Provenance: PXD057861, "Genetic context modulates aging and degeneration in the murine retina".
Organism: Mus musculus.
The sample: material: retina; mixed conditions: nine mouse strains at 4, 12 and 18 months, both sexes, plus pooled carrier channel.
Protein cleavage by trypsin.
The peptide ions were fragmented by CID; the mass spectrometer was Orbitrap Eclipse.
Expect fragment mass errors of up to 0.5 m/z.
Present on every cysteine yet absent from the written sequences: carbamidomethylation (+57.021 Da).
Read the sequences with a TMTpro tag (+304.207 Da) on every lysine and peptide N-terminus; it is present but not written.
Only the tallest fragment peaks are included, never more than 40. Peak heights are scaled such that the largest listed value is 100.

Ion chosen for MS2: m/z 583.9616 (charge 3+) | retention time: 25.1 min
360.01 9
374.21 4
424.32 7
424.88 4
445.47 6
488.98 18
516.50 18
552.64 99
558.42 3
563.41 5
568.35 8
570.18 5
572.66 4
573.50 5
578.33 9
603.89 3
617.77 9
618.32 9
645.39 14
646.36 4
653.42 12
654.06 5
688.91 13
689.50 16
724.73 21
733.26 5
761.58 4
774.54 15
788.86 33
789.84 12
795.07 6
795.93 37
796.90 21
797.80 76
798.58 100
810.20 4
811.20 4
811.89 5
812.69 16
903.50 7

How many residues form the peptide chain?
12 residues.

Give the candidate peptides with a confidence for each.
RQEEEEEAAAQR
Match probability: 0.99

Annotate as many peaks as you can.
360.01 -> b3(2+) | 374.21 -> y3 | 424.32 -> b4(2+) | 445.47 -> y4 | 488.98 -> b5(2+) | 516.50 -> y5 | 578.33 -> p-18(3+) | 617.77 -> b7(2+) | 645.39 -> y6 or y11(2+) | 653.42 -> b8(2+) | 688.91 -> b9(2+) | 724.73 -> b10(2+) | 774.54 -> y7 | 788.86 -> b11(2+) | 903.50 -> y8

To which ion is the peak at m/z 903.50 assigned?
The annotation at m/z 903.50 is y8, which stands for the last 8 residues (EEEAAAQR), charge 1+.

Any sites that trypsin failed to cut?
Cleavage did not occur after R1; the total is 1.

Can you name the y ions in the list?
y3, y4, y5, y7 and y8.